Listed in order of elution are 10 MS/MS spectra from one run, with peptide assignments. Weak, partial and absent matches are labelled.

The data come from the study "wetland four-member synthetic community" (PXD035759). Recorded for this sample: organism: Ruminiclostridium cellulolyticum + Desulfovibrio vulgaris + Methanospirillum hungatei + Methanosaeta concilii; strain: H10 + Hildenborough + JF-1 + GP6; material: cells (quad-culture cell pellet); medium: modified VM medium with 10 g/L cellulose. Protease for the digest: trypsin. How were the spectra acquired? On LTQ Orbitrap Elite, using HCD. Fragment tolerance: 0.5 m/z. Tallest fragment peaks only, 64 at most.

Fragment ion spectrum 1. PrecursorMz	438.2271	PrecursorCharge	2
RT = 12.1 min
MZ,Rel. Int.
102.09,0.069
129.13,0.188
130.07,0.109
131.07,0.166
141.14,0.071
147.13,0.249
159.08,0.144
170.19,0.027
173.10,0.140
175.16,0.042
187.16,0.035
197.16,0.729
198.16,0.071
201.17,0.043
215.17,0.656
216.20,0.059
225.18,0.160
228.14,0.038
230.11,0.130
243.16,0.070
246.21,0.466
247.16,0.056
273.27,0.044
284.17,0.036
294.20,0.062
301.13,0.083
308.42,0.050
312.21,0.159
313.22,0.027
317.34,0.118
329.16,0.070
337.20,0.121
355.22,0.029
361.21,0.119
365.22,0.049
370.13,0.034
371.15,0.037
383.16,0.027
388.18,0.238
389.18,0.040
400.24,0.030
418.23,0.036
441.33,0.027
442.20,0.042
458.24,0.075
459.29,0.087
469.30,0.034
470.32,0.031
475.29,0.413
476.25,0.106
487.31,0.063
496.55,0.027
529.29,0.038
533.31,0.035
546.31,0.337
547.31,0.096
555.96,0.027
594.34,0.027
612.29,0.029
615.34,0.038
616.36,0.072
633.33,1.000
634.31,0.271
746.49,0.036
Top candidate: ELSANDVK (0.99)
Calculated mass: 874.4396 Da
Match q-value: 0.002
Observed mass: 874.440 Da
Annotated peaks:
ion	m/z
y(1)+	147.13
y(2)+	246.21
y(3)+	361.21
y(4)+	475.29
y(5)+	546.31
y(6)+	633.33
y(6)++	317.34
y(7)+	746.49
b(2)+	243.16
y(1)-H2O+	129.13
y(4)-NH3+	458.24
y(5)-NH3+	529.29
y(6)-H2O+	615.34
y(6)-NH3+	616.36
b(2)-H2O+	225.18
b(3)-H2O+	312.21
b(4)-H2O+	383.16
b(6)-H2O+	612.29
a(1)+	102.09
a(2)+	215.17
a(5)+	487.31
y(4)+ isotope	476.25
y(5)+ isotope	547.31
y(6)+ isotope	634.31

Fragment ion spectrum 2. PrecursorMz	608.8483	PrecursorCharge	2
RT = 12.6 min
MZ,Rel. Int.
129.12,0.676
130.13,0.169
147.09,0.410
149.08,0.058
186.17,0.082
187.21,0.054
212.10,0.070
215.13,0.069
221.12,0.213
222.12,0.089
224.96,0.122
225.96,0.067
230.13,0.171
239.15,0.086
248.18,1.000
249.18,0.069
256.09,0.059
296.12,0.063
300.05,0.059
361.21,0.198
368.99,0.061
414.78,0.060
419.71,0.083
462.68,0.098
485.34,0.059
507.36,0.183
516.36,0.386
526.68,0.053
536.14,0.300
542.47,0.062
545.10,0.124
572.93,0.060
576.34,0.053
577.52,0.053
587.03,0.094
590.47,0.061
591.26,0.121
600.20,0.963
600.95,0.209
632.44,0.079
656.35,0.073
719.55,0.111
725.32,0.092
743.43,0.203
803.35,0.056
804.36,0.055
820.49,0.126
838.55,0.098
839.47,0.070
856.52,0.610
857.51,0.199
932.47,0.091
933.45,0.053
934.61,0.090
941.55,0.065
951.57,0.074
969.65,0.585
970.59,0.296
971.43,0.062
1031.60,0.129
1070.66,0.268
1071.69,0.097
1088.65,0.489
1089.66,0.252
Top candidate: KGPNTSASIITK (0.99)
Calculated mass: 1215.6823 Da
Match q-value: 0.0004
Observed mass: 1215.682 Da
Annotated peaks:
ion	m/z
y(1)+	147.09
y(2)+	248.18
y(3)+	361.21
y(6)+	632.44
y(7)+	719.55
y(8)+	820.49
y(9)+	934.61
y(10)+	1031.60
y(10)++	516.36
y(11)+	1088.65
y(11)++	545.10
b(2)+	186.17
b(7)+	656.35
b(8)+	743.43
b(9)+	856.52
b(10)+	969.65
b(10)++	485.34
b(11)+	1070.66
y(1)-H2O+	129.12
y(2)-H2O+	230.13
y(10)-H2O++	507.36
b(8)-H2O+	725.32
b(9)-H2O+	838.55
b(10)-H2O+	951.57
a(10)+	941.55
b(11)++ or y(11)-H2O++	536.14
p-H2O++	600.20
b(9)+ isotope	857.51
b(10)+ isotope	970.59
b(11)+ isotope	1071.69
y(11)+ isotope	1089.66

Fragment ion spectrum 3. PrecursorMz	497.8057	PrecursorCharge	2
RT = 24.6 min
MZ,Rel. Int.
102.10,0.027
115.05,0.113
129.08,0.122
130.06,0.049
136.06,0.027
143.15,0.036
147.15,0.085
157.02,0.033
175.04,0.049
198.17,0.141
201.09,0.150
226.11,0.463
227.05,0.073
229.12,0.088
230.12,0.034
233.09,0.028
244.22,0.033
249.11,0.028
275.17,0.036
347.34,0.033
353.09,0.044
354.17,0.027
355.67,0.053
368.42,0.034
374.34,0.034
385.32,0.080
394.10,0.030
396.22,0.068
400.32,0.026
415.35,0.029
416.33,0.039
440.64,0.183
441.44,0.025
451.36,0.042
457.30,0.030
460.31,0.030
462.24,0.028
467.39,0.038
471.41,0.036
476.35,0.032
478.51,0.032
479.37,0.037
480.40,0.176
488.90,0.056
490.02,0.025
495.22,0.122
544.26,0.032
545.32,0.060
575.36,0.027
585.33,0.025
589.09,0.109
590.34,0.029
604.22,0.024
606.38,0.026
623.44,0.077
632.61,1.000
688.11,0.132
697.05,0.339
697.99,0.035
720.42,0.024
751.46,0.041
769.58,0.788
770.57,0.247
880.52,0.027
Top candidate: none found
Observed mass: 993.597 Da

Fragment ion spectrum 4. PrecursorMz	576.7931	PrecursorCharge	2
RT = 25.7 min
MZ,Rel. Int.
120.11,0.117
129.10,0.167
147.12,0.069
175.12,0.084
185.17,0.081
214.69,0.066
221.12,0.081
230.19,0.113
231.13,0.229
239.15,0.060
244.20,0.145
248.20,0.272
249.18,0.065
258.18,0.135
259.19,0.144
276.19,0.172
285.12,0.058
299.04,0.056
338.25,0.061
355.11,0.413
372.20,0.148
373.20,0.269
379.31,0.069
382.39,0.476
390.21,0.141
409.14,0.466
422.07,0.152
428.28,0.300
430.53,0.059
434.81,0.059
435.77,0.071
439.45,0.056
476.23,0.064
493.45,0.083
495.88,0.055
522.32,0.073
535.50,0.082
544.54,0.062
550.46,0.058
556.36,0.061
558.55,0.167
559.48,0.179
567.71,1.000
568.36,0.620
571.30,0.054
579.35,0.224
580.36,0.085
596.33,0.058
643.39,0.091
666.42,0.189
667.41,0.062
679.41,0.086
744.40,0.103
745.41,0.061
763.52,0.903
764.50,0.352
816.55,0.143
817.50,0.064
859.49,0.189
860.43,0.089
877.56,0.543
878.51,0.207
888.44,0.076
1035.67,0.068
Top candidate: no peptide assigned
Observed mass: 1151.572 Da

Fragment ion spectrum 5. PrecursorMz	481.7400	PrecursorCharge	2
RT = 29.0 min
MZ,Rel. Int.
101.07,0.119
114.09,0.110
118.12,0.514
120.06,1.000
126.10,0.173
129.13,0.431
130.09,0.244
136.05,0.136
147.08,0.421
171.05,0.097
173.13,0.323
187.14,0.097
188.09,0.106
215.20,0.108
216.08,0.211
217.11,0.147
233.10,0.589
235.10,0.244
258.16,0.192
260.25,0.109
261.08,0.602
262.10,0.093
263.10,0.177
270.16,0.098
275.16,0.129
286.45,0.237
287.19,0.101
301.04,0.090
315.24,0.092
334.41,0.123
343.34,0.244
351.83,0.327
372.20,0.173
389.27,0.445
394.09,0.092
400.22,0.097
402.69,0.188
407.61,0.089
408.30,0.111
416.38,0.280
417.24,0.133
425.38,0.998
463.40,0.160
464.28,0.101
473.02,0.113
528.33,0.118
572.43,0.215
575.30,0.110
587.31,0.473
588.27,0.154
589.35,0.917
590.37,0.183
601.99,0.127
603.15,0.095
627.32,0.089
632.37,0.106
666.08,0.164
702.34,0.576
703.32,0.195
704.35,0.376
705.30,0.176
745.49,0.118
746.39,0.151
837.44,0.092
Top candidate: unknown
Observed mass: 961.465 Da

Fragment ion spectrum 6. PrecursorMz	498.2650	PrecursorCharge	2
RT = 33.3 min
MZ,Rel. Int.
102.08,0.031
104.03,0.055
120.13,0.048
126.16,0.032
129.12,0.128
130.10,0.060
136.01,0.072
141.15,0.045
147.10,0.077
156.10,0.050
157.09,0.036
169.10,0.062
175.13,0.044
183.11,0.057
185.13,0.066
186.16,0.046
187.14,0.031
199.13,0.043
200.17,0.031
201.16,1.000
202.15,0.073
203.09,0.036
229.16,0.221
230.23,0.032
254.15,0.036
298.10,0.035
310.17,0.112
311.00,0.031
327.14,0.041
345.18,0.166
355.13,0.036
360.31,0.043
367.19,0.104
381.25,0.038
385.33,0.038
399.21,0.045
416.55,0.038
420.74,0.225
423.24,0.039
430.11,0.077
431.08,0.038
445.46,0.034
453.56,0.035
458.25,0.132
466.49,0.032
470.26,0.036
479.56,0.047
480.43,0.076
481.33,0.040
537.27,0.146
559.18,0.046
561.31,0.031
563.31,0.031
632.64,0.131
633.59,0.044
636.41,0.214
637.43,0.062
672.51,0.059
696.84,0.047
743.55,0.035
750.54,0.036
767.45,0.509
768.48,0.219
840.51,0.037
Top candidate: DIMVNIYK (0.95)
Calculated mass: 994.5158 Da
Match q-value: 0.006
Observed mass: 994.515 Da
Annotated peaks:
ion	m/z
y(1)+	147.10
y(2)+	310.17
y(3)+	423.24
y(4)+	537.27
y(5)+	636.41
y(6)+	767.45
b(2)+	229.16
b(3)+	360.31
y(1)-H2O+	129.12
a(2)+	201.16
imm M	104.03
imm Y	136.01
y(5)+ isotope	637.43
y(6)+ isotope	768.48

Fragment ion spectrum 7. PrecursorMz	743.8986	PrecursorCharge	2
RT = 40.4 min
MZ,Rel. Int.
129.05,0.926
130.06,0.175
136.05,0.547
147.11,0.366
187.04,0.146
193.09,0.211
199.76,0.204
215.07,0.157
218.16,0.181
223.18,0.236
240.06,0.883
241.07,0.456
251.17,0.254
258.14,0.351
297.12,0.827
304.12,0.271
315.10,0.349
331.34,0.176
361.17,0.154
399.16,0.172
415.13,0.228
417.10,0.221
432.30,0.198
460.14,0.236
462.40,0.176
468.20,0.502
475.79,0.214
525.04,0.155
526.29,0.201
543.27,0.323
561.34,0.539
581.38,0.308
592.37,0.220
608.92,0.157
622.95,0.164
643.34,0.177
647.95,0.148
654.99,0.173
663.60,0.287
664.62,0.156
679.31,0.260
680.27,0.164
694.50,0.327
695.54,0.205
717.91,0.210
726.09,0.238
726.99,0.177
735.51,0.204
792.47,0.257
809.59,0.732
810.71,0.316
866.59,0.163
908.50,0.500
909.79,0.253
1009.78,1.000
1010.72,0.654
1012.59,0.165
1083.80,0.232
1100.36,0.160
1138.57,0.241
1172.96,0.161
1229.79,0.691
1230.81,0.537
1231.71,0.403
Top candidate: EQGYTVDILHLAK (0.99)
Calculated mass: 1485.7827 Da
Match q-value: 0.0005
Observed mass: 1485.783 Da
Annotated peaks:
ion	m/z
y(1)+	147.11
y(2)+	218.16
y(3)+	331.34
y(4)+	468.20
y(5)+	581.38
y(6)+	694.50
y(7)+	809.59
y(8)+	908.50
y(9)+	1009.78
y(11)+	1229.79
y(12)++	679.31
b(2)+	258.14
b(3)+	315.10
y(1)-H2O+	129.05
y(7)-NH3+	792.47
b(2)-H2O+	240.06
b(3)-H2O+	297.12
b(4)-H2O+	460.14
b(5)-H2O+	561.34
b(10)-H2O+	1138.57
imm Y	136.05
y(7)+ isotope	810.71
y(9)+ isotope	1010.72
y(11)+ isotope	1230.81

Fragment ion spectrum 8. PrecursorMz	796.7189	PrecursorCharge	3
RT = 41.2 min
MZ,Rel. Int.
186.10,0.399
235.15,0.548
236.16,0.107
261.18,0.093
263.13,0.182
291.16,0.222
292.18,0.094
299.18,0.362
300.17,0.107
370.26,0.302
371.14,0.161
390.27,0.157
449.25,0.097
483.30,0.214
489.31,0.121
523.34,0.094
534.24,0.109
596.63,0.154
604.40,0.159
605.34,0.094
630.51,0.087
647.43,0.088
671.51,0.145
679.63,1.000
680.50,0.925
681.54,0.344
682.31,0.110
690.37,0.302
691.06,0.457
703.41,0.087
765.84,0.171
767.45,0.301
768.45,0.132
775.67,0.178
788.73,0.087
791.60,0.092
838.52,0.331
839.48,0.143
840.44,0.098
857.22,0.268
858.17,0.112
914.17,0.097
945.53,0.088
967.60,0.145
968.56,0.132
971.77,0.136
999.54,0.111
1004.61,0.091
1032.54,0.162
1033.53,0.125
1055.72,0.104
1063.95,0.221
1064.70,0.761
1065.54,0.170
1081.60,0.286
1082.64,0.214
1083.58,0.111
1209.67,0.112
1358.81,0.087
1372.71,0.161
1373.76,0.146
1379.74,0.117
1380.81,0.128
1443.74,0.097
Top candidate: ANIAIYNNAAYQNEAYDVVGSK (0.99)
Calculated mass: 2387.1394 Da
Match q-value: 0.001
Observed mass: 2387.135 Da
Annotated peaks:
ion	m/z
y(3)+	291.16
y(4)+	390.27
y(5)+	489.31
y(6)+	604.40
y(7)+	767.45
y(8)+	838.52
y(9)+	967.60
y(10)+	1081.60
y(11)+	1209.67
y(12)+	1372.71
y(13)+	1443.74
b(2)+	186.10
b(3)+	299.18
b(4)+	370.26
b(5)+	483.30
b(9)+	945.53
b(10)-NH3+	999.54
y(7)+ isotope	768.45
y(8)+ isotope	839.48
y(10)+ isotope	1082.64
y(12)+ isotope	1373.76

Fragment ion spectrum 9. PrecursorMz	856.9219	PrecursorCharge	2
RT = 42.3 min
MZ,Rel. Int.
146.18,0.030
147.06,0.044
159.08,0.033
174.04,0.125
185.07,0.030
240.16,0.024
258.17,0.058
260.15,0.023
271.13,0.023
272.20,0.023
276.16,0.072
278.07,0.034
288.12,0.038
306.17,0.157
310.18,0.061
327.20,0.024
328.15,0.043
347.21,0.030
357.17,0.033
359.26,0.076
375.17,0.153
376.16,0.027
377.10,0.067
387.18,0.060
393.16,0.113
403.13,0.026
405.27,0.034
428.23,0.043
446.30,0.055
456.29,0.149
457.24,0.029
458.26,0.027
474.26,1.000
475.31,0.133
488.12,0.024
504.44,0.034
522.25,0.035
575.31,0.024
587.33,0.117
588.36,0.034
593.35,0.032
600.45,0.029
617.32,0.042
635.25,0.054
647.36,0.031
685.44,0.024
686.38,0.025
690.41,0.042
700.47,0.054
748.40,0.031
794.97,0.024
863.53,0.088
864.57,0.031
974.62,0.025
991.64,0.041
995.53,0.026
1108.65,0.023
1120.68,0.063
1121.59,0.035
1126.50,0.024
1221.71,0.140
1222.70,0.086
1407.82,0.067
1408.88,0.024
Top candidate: unidentified
Observed mass: 1711.829 Da

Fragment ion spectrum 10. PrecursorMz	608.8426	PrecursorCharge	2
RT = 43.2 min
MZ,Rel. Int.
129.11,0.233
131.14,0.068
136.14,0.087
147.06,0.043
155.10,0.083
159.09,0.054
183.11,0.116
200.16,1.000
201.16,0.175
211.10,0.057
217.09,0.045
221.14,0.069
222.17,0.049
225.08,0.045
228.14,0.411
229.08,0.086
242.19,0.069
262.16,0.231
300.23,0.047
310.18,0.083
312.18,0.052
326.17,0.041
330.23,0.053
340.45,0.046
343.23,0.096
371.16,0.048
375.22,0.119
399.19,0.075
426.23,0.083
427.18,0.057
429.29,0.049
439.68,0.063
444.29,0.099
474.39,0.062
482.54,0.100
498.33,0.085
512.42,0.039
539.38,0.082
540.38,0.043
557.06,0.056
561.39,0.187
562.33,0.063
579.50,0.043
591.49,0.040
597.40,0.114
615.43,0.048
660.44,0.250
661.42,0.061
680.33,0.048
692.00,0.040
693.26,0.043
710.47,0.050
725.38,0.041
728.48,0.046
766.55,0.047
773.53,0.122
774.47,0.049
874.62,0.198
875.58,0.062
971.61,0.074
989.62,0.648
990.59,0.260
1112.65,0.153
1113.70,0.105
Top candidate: none found
Observed mass: 1215.671 Da